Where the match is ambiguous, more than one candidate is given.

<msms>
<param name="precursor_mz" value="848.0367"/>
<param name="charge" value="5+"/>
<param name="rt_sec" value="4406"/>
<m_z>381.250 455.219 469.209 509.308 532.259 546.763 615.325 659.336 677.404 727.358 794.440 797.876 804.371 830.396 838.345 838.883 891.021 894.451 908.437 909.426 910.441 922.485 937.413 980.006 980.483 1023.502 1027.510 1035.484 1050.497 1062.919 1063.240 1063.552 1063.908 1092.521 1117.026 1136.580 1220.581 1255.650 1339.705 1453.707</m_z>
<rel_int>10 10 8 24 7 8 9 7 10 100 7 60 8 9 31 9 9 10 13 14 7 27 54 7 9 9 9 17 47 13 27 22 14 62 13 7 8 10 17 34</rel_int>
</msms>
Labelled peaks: 381.25 (internal LPLG) | 469.21 (b10^2) | 509.31 (internal PLGLQ) | 546.76 (y9^2) | 659.34 (b14^2) | 838.35 (b9) | 908.44 (y7) | 937.41 (b10) | 1050.50 (b11) | 1092.52 (y9) | 1220.58 (y10) | 1255.65 (y22^2) | 1339.71 (y24^2)
Putative IDs:
1) NGPHSNSSGVLPLGLQPAPGLSKPLPSQVWQPSPDTWHPR (prob. 0.90)
Modified residues: none
Formula: C191H291N55O55
Share of listed intensity explained: 39%
Bonds covered: 9 of 39
From protein: Centrosomal protein of 85 kDa (CEP85, Q6P2H3)
Residues: 238-277
Organism: Homo sapiens
Measured neutral mass: 4235.147 Da
Order not fixed by the main ion series: N1-G9, P12-G14, L15-Q16, P17-A18, P19-W30, P32-S33, P34-R40

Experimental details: Sample source (organism): Homo sapiens. For digestion, trypsin was used. The spectra come from Q Exactive HF-X, and fragmentation was by HCD.